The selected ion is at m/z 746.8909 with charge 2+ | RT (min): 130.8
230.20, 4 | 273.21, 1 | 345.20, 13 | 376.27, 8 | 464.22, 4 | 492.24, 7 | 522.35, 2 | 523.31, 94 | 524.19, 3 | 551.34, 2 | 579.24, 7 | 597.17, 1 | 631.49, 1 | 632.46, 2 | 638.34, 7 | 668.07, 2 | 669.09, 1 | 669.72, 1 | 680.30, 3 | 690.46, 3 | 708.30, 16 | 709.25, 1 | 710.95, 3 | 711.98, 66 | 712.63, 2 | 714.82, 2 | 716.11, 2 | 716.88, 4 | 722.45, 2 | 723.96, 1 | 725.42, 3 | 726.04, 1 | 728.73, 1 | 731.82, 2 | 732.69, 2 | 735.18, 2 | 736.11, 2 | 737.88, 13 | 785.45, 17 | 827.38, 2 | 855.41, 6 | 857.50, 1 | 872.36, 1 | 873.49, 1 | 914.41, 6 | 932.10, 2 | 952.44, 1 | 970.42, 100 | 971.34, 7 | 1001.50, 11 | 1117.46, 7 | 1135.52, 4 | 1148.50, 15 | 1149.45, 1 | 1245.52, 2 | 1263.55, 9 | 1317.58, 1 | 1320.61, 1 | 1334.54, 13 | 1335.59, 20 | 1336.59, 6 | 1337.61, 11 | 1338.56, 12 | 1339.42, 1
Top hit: (tmt)-DFSEFDFK(tmt) (prob. 99%)
Chemical formula: C65[13C]8H103N11[15N]2O20; Precursor mass error: +1.4 ppm; Explained intensity: 63%; Source protein: Ubiquitin conjugation factor E4 A (UBE4A, Q14139); Residues: 900-907; Organism: Homo sapiens; Residues the ladder does not order: none
Fragment ions:
* 376.27 = y1 +K(tmt)
* 523.31 = y2 +F
* 638.34 = y3 +D
* 785.45 = y4 +F
* 914.41 = y5 +E
* 1001.50 = y6 +S
* 1148.50 = y7 +F
* 345.20 = b1 +(tmt)-D
* 492.24 = b2 +F
* 579.24 = b3 +S
* 708.30 = b4 +E
* 855.41 = b5 +F
* 970.42 = b6 +D
* 1117.46 = b7 +F
* 690.46 = b4-H2O
* 952.44 = b6-H2O
* 464.22 = a2
* 680.30 = a4
* 737.88 = p-H2O++
* 524.19 = y2 isotope
* 709.25 = b4 isotope
* 971.34 = b6 isotope
* 1149.45 = y7 isotope

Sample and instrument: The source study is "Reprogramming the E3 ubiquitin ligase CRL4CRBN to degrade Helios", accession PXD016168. Sample: Homo sapiens. Conditions of this sample: run type: fraction series; strain: Jurkat; material: cells; health: T-cell acute lymphoblastic leukemia cell line; time: 4 hours; tmt channels: vehicle (DMSO) x3, ALV1 1 µM, ALV2 1 µM; fraction: 4. The protease used was trypsin. The measurements used Orbitrap Fusion Lumos as the mass spectrometer and CID for fragmentation. The fragment scans are low resolution (about ±0.5 m/z).